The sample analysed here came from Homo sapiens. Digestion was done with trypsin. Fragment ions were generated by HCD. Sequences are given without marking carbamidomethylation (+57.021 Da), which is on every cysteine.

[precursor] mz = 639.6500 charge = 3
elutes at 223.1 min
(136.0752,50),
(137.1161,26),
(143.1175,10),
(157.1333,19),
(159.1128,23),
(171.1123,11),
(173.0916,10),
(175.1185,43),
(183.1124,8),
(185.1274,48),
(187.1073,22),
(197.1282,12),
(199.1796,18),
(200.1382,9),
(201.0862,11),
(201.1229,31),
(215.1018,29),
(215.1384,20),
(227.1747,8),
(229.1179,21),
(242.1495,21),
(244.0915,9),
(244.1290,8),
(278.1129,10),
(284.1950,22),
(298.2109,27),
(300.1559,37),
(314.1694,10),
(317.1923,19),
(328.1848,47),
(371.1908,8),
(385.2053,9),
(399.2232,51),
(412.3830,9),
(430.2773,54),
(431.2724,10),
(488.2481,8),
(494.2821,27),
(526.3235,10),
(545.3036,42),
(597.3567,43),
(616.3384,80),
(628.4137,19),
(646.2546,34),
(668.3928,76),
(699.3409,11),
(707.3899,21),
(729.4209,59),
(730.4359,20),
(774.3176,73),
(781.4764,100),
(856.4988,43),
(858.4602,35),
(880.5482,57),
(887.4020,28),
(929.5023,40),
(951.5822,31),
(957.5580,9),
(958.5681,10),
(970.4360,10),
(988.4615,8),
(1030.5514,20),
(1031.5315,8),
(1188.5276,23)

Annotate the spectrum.
175.1185 (y1); 300.1559 (y6-17^2); 314.1694 (internal-AQ[+0.9840]L); 317.1923 (y3); 371.1908 (internal-ADLA); 385.2053 (internal-AQ[+0.9840]LA); 430.2773 (y4); 545.3036 (y5); 616.3384 (y6); 646.2546 (b5); 729.4209 (y7); 774.3176 (b6); 858.4602 (y8); 887.4020 (b7); 929.5023 (y9); 970.4360 (b8-18); 1030.5514 (y10); 1188.5276 (b10)

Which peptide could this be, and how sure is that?
1. CDRVDQLTAQ[+0.9840]LADLAAR | very likely

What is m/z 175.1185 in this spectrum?
m/z: 175.1185 | Ion: y1 | Description: the last residue (R), charge 1+

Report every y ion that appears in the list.
y1, y3, y4, y5, y6, y7, y8, y9 and y10.